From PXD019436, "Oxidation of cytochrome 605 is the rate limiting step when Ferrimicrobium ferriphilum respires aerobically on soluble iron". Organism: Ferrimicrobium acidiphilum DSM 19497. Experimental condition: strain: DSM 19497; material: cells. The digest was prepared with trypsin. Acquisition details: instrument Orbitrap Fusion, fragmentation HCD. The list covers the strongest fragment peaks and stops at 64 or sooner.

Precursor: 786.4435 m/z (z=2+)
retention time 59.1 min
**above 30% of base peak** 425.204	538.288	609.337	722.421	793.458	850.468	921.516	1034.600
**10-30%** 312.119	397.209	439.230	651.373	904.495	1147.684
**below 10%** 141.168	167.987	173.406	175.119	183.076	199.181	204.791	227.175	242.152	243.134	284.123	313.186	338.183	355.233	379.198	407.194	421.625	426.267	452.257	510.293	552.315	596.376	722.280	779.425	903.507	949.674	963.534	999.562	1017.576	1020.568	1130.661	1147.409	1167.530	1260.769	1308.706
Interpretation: [Gln->pyro-Glu]-QAELLLQALGLTYR
Reliability: near certain
Modified residues: cyclisation to pyroglutamate on the N-terminus
Elemental formula: C72H118N18O21
Calculated monoisotopic mass: 1570.8719 Da
Error: +0.4 ppm
Intensity explained: 96%
Cleavages seen: 12 of 13
Protein match: Serine--tRNA ligase (serS, A0A0D8FR43)
Position in protein: 317-330
Species: Ferrimicrobium acidiphilum
Measured neutral mass: 1570.872 Da
Order not shown by the fragments: Q1-A2
Labelled peaks: [(175.119, "y1"), (183.076, "b2"), (199.181, "int LL-CO"), (227.175, "int LL"), (242.152, "int LQ"), (243.134, "int EL"), (284.123, "a3"), (312.119, "b3"), (313.186, "int LQA"), (338.183, "y2"), (355.233, "int LLQ"), (397.209, "a4"), (407.194, "b4-H2O"), (425.204, "b4"), (439.230, "y3"), (452.257, "y8-H2O(2+)"), (510.293, "a5"), (538.288, "b5"), (552.315, "y4"), (609.337, "y5"), (651.373, "b6"), (722.421, "y6"), (779.425, "b7"), (793.458, "y7"), (850.468, "b8"), (903.507, "y8-H2O"), (904.495, "y8-NH3"), (921.516, "y8"), (1017.576, "y9-NH3"), (1020.568, "b10"), (1034.600, "y9"), (1130.661, "y10-NH3"), (1147.684, "y10"), (1260.769, "y11")]